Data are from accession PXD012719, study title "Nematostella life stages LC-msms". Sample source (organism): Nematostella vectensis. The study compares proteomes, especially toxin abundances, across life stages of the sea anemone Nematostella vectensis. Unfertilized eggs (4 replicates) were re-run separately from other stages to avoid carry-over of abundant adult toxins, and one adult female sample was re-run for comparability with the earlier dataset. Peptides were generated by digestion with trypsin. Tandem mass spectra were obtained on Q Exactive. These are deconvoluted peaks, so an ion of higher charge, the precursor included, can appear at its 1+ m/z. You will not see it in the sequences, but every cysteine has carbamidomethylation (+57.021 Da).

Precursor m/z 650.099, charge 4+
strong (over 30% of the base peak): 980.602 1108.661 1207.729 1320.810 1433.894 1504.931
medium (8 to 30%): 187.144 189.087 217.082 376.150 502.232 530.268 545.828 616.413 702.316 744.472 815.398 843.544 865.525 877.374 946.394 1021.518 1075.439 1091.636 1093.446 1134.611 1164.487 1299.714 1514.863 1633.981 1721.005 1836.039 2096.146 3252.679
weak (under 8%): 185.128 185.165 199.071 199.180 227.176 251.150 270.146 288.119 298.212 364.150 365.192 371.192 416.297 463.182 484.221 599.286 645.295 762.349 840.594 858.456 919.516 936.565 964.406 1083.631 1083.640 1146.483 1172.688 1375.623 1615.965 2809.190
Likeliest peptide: MPSVSPYDSEALLVQHVQSLLKR - 95%
Formula: C115H189N31O35S; Explained intensity: 78%; Bonds covered: 15 of 22; Protein: Saccharopine dehydrogenase [NAD(+), L-lysine-forming] (NEMVEDRAFT_v1g165768, A7S2W5); Position in protein: 163-185; Species: Nematostella vectensis; Neutral mass: 2596.367 Da; Stretches of unproven order: M1-S5, S19-L20, L21-R23
Fragment annotation:
185.128  int(AL)
189.087  int(SE-CO)
199.071  int(SE-H2O)
199.180  int(LL-CO)
217.082  int(SE)
227.176  int(LL)
288.119  int(SEA)
298.212  int(ALL)
365.192  int(VQH)
371.192  int(PSVS)
376.150  int(PYD)
416.297  y3
463.182  int(SPYD)
484.221  b5-H2O
502.232  b5
545.828  y9-H2O^2
599.286  b6
616.413  y5
744.472  y6
762.349  b7
843.544  y7
877.374  b8
946.394  b9-H2O
964.406  b9
980.602  y8
1075.439  b10-H2O
1091.636  y9-NH3
1093.446  b10
1108.661  y9
1146.483  b11-H2O
1164.487  b11
1207.729  y10
1320.810  y11
1433.894  y12
1504.931  y13
1615.965  y14-H2O
1633.981  y14
1721.005  y15
1836.039  y16
2096.146  y18